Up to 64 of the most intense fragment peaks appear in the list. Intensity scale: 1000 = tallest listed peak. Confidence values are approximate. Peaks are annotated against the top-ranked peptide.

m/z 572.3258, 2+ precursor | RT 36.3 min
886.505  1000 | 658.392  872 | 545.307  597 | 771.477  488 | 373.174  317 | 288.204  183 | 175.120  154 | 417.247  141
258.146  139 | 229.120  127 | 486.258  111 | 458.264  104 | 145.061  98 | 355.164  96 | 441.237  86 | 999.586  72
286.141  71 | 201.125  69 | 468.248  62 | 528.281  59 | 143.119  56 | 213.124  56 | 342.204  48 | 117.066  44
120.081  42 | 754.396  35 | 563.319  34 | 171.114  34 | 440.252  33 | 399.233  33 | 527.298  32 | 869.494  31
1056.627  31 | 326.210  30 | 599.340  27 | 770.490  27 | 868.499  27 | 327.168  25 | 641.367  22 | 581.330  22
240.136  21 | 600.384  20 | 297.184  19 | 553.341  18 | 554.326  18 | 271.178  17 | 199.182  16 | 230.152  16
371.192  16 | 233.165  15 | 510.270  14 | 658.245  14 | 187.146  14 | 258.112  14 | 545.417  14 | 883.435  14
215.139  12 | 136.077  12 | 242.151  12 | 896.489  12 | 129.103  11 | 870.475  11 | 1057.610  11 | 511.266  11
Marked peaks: 886.51 y7 | 658.39 y5 | 545.31 y4 | 771.48 y6 | 373.17 b4 | 288.20 y2 | 175.12 y1 | 417.25 y3 | 258.15 b3 | 229.12 int LD | 486.26 b5 | 458.26 a5 | 145.06 b2 | 355.16 b4-H2O | 999.59 y8 | 286.14 int GLD | 201.13 int LD-CO | 468.25 b5-H2O | 528.28 y4-NH3 | 143.12 int GL-CO | 342.20 int LDL | 117.07 a2 | 563.32 prec-H2O++ | 171.11 int GL | 399.23 y3-H2O | 527.30 y4-H2O | 599.34 b6 | 868.50 y7-H2O | 641.37 y5-NH3 | 581.33 b6-H2O | 240.14 b3-H2O | 271.18 y2-NH3 | 230.15 a3 | 371.19 int LQE | 258.11 int QE | 242.15 int LQ
Matches: {"SGLDLLQEIR": "near certain"}
Elemental formula: C49H86N14O17
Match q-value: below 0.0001
Observed mass: 1142.637 Da

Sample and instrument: Sample conditions: material: cells; genotype: wild type; treatment: electron donor: methanol; dose: 20 mM; medium: sulfate basal medium with cobalt and vitamin B12; time: mid-exponential phase. The proteins underwent trypsin digestion. How were the spectra acquired? On Orbitrap Exploris 480, using HCD.